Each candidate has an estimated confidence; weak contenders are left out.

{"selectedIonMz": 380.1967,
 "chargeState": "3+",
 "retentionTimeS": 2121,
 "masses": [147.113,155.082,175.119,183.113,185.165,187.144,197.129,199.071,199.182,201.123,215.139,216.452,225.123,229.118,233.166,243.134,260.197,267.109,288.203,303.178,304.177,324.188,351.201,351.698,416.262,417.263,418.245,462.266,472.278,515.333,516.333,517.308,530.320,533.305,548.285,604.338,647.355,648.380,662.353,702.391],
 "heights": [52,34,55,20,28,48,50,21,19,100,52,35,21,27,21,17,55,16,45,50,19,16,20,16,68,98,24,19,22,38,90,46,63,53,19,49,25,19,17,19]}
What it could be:
* TIEDYVDRK [0.95]
Theoretical neutral mass: 1137.5666 Da; Backbone bonds with an ion: 4 of 8; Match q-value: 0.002; Protein: Interleukin-1 receptor-associated kinase 4 (IRAK4, Q1RMT8); Organism: Bos taurus; Order not fixed by the main ion series: T1-I2, E3-Y5, D7-R8
Labelled peaks: 147.113 (y1 +K), 418.245 (y3 +DR), 517.308 (y4 +V), 215.139 (b2 +TI), 662.353 (y5-H2O), 197.129 (b2-H2O), 187.144 (a2)

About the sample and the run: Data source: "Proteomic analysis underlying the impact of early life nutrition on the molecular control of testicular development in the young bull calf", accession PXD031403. Sample source (organism): Bos taurus. Recorded for this sample: material: testes parenchyma. Protease used: trypsin. Recorded with HCD fragmentation (instrument: Q Exactive).